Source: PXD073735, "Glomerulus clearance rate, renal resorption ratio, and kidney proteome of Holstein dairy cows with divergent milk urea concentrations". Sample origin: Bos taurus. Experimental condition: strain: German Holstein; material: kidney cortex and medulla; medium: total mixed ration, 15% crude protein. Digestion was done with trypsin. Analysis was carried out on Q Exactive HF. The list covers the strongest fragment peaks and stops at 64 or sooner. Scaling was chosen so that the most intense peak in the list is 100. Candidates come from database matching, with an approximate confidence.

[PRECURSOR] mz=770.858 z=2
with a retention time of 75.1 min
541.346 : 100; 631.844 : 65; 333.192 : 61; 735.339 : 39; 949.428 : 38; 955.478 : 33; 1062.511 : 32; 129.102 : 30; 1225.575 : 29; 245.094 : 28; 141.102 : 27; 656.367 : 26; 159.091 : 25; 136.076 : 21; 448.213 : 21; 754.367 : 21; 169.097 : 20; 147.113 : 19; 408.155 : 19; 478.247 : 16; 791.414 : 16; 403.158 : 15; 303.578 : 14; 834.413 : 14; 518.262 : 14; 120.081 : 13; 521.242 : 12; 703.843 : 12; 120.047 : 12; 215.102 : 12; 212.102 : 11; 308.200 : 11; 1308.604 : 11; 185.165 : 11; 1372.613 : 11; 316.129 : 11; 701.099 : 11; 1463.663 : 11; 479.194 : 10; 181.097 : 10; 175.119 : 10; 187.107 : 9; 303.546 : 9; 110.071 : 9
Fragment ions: y2 = 333.19, y5 = 735.34, y7 = 949.43, y8 = 1062.51, y1-H2O = 129.10, y9 = 1225.58, a2 = 141.10, immonium W = 159.09, immonium Y = 136.08, y3 = 448.21, b2 = 169.10, y1 = 147.11, PM[Oxidation]Y internal = 408.16, TWD internal = 403.16, y6 = 834.41, PM[Oxidation]YL internal = 521.24, y10 = 1372.61, b3 = 316.13, b4 = 479.19
Sequences that fit:
1. APM[Oxidation]YLDVTWDWK | 99%
Elemental formula: C73H101N15O20S
Monoisotopic mass: 1539.7068 Da
Explained intensity: 48%
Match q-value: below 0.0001
From protein: Methyltransferase-like 26 (METTL26, Q32KX8)
Protein's organism: Bos taurus